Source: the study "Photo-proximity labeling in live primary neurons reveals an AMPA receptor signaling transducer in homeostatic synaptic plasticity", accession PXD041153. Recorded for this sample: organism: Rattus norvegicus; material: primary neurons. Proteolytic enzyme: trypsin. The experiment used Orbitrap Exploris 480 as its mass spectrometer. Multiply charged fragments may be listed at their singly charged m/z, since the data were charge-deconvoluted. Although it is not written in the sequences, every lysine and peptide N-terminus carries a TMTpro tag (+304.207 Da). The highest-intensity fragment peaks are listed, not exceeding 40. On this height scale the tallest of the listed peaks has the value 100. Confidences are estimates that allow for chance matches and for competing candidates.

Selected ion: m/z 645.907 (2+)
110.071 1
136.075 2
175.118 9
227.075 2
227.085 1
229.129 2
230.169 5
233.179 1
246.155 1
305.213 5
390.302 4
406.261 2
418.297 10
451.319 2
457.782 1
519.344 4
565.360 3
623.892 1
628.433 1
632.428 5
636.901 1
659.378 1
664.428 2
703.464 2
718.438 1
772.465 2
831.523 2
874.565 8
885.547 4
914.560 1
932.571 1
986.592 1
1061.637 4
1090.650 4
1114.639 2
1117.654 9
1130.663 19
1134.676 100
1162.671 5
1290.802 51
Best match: TLLAQTLAR
Estimated probability: 90%
Close rivals: n/a
Monoisotopic mass: 1289.7992 Da | Share of listed intensity explained: 33% | Cleavages seen: 8 of 8 | Neutral mass: 1289.799 Da | Order not shown by the fragments: none
Matched peaks:
110.071 1 ?
136.075 2 ?
175.118 9 y1
227.075 2 ?
227.085 1 ?
229.129 2 y2-17
230.169 5 ?
233.179 1 ?
246.155 1 y2
305.213 5 tag ion
390.302 4 ?
406.261 2 b1
418.297 10 ?
451.319 2 ?
457.782 1 ?
519.344 4 b2
565.360 3 ?
623.892 1 ?
628.433 1 ?
632.428 5 b3
636.901 1 precursor-18(2+)
659.378 1 y6
664.428 2 ?
703.464 2 b4
718.438 1 ?
772.465 2 y7
831.523 2 b5
874.565 8 ?
885.547 4 y8
914.560 1 b6-18
932.571 1 b6
986.592 1 ?
1061.637 4 ?
1090.650 4 ?
1114.639 2 ?
1117.654 9 ?
1130.663 19 ?
1134.676 100 ?
1162.671 5 ?
1290.802 51 precursor